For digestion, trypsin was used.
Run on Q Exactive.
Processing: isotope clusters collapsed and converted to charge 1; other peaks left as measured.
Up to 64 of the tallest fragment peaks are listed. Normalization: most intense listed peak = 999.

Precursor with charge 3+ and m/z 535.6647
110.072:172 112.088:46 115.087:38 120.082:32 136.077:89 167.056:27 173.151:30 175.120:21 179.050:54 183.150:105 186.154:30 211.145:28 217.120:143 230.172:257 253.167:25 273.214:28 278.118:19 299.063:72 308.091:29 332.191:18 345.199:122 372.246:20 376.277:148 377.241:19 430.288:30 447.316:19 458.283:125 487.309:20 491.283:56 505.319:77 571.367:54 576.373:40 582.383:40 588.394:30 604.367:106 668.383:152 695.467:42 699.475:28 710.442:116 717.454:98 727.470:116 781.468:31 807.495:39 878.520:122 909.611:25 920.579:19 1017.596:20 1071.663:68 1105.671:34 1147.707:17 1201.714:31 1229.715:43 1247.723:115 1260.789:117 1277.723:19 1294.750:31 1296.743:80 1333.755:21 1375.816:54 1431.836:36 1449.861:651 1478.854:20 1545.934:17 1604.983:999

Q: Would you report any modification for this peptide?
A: Yes. Modification list: a TMT 6/10/11-plex tag on the N-terminus and a TMT 6/10/11-plex tag on K9.

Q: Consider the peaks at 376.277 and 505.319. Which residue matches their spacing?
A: gap=129.042; residue=glutamate (E); residue mass=129.043

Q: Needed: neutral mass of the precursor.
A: Mass (neutral) 1603.972 Da, computed as (m/z − 1.00728) × 3.

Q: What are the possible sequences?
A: (+229.16)-DLLRPIYEK(+229.16) (99%)

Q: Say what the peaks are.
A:
1604.983 parent
230.172 cleaved tag
668.383 y3
376.277 y1
458.283 b2
878.520 y5
345.199 b1
1260.789 y8
710.442 b4-NH3
727.470 b4
136.077 imm(Y)
505.319 y2
571.367 b3
112.088 imm(R-NH3)
1229.715 b8
807.495 b5-NH3
781.468 y4
1201.714 a8
430.288 a2
699.475 a4
253.167 y2++
1017.596 y6-NH3
487.309 y2-H2O
920.579 b6-NH3
1147.707 y7

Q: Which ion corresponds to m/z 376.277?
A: The ion y1 accounts for m/z 376.277: the last residue (K), charge 1+.

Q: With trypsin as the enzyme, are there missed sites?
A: Zero.